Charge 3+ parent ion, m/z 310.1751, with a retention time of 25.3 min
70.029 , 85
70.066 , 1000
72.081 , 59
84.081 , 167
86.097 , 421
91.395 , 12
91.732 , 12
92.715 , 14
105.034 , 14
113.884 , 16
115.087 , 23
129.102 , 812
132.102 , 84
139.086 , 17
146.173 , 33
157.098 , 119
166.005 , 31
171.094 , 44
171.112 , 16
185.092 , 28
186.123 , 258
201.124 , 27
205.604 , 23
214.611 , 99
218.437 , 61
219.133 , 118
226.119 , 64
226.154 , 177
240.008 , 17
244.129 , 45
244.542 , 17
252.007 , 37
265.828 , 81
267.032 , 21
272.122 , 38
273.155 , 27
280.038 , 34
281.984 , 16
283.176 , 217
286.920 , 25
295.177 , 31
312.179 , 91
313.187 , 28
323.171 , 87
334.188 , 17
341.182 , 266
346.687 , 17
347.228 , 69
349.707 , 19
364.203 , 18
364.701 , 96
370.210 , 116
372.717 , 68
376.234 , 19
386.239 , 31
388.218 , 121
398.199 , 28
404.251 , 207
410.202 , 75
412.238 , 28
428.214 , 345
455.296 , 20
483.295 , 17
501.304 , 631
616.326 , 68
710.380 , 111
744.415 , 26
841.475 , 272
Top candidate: SPKDPGKSL
Probability: 99%
Not ruled out: nothing close
Molecular formula: C40H69N11O14
Calculated monoisotopic mass: 927.5025 Da
Mass error: +1.0 ppm
Backbone bonds with an ion: 8 of 8
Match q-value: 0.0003
Observed mass: 927.503 Da
Assignments: P immonium at 70.07, K-NH3 immonium at 84.08, L/I immonium at 86.10, y1 at 132.10, b3²⁺ at 157.10, b2 at 185.09, internal-GK at 186.12, y2-H2O at 201.12, b4-H2O²⁺ at 205.60, b4²⁺ at 214.61, y2 at 219.13, internal-PK at 226.15, internal-KD at 244.13, internal-GKS at 273.16, internal-PGK at 283.18, b3-H2O at 295.18, b3 at 313.19, internal-PKD at 341.18, b7-H2O²⁺ at 346.69, y3 at 347.23, y7-NH3²⁺ at 364.20, internal-PGKS at 370.21, y7²⁺ at 372.72, y4-H2O at 386.24, y4 at 404.25, b4-H2O at 410.20, y8-H2O²⁺ at 412.24, b4 at 428.21, y5-H2O at 483.30, y5 at 501.30, y6 at 616.33, b7 at 710.38, y7 at 744.42, y8 at 841.48

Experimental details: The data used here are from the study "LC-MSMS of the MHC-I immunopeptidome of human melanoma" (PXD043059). Organism(s): Homo sapiens. Recorded for this sample: extract: MHC class I immunoprecipitated peptides. The samples were not digested with a protease. Spectrometer: orbitrap.